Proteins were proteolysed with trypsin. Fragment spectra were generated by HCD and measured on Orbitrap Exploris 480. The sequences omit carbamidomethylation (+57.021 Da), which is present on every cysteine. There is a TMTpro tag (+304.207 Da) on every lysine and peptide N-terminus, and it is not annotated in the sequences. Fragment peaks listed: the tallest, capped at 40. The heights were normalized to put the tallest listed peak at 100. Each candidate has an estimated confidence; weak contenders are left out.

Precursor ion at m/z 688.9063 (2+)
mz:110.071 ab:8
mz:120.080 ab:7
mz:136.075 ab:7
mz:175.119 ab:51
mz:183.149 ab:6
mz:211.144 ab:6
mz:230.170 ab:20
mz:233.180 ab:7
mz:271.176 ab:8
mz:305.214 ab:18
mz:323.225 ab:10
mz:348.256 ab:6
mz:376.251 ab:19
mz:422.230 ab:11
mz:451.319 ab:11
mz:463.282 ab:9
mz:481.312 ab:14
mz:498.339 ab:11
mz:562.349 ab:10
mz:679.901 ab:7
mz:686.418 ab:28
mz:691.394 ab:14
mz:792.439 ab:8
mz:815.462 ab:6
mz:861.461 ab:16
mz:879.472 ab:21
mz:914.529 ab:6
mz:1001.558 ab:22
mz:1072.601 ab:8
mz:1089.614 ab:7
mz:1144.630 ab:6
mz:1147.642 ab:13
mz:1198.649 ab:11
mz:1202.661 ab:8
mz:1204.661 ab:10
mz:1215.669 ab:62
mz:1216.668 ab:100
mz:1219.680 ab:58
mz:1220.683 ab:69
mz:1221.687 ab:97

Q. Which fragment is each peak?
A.
175.119  y1
498.339  y4
686.418  y6
815.462  y7
914.529  y8
1001.558  y9
376.251  b1
463.282  b2
562.349  b3
691.394  b4
792.439  b5
879.472  b6
1089.614  b8
271.176  y2-NH3
481.312  y4-NH3
861.461  b6-H2O
348.256  a1
679.901  parent-H2O^2
305.214  cleaved tag

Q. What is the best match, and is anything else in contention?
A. ASVETSPLLR
Confidence: 99%
Not ruled out: n/a

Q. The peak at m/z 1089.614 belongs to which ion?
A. The peak at m/z 1089.614 belongs to b8, i.e. the first 8 residues (ASVETSPL), charge 1+.

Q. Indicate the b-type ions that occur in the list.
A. b1, b2, b3, b4, b5, b6 and b8.

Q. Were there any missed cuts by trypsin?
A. Zero missed sites.

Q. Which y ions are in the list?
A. y1, y4, y6, y7, y8 and y9.